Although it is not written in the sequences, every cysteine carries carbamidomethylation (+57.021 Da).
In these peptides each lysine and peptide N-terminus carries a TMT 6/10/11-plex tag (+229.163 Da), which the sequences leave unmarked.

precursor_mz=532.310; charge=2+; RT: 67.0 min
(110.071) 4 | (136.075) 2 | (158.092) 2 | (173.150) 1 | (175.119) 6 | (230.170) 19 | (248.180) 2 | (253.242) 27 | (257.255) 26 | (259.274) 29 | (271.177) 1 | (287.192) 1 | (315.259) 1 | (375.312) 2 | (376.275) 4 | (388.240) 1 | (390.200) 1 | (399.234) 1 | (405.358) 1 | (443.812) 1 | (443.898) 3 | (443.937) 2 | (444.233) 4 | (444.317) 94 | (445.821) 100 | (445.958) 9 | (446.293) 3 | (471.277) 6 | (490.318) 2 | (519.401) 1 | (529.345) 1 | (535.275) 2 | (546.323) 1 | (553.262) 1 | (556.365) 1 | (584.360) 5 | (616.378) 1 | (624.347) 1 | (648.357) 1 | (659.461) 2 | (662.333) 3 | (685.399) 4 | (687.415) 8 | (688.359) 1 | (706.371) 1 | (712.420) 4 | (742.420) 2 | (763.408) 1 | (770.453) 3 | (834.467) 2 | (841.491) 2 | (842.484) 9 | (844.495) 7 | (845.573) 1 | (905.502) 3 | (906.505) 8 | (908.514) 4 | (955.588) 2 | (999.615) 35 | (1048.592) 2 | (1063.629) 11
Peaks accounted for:
158.092  y1-NH3
175.119  y1
230.170  whole tag
271.177  y2-NH3
399.234  y3-NH3
471.277  b3-CH4SO
529.345  y4
535.275  b3
584.360  b4-CH4SO
616.378  y5
648.357  b4
687.415  y6
712.420  b5-CH4SO
Sequence: M[+15.9949]ASIQLR (90%)
PTMs: oxidation on M1; Chemical formula: C42[13C]4H83N12[15N]O13S; Monoisotopic mass: 1062.6059 Da; Share of listed intensity explained: 12%; Bonds covered: 5 of 6; Taxon: Mytilus galloprovincialis

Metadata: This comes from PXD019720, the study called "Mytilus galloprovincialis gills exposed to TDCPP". This one is from Mytilus galloprovincialis. Protein cleavage by trypsin. Mass spectrometer used: LTQ Orbitrap Elite.